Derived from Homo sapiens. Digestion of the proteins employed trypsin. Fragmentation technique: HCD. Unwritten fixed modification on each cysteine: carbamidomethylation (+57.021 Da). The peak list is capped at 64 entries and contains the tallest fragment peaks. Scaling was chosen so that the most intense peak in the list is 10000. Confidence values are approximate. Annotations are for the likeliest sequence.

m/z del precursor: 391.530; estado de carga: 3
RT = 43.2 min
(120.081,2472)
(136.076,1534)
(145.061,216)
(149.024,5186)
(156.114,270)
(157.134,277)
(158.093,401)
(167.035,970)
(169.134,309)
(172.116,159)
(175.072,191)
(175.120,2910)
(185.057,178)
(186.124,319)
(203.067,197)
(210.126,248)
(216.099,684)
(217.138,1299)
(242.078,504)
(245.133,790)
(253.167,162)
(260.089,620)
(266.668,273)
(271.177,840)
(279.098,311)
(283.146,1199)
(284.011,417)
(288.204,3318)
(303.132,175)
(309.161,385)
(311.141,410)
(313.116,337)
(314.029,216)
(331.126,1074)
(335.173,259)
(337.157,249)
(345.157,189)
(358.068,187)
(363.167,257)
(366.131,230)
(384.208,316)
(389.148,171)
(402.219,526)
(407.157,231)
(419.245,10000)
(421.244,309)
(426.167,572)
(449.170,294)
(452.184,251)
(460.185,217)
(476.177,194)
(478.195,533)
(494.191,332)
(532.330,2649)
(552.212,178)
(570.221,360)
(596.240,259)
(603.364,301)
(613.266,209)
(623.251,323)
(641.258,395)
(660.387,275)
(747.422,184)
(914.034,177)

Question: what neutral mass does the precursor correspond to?
Mass (neutral) 1171.568 Da, computed as (m/z − 1.00728) × 3.

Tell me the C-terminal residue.
Arginine (R).

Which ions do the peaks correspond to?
{"y1": 175.120, "y2": 288.204, "y3": 419.245, "y3++": 210.126, "y4": 532.330, "y4++": 266.668, "y5": 603.364, "y6": 660.387, "y7": 747.422, "b2": 311.141, "b3": 426.167, "b5": 570.221, "b6": 641.258, "y1-NH3": 158.093, "y2-NH3": 271.177, "y3-NH3": 402.219, "b5-H2O": 552.212, "b6-H2O": 623.251, "a2": 283.146, "a6": 613.266, "SG internal": 145.061, "DS-CO internal": 175.072, "DS-H2O internal": 185.057, "DS internal": 203.067, "SGA internal": 216.099, "IM-CO internal": 217.138, "DSG-H2O internal": 242.078, "IM internal": 245.133, "DSG internal": 260.089, "YD internal": 279.098, "DSGA internal": 331.126, "YDS internal": 366.131, "immonium F": 120.081, "immonium Y": 136.076}

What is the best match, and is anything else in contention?
* FYDSGAIMLR (good)

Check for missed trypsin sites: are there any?
Missed sites: 0.

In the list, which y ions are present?
y1, y2, y3, y4, y5, y6 and y7.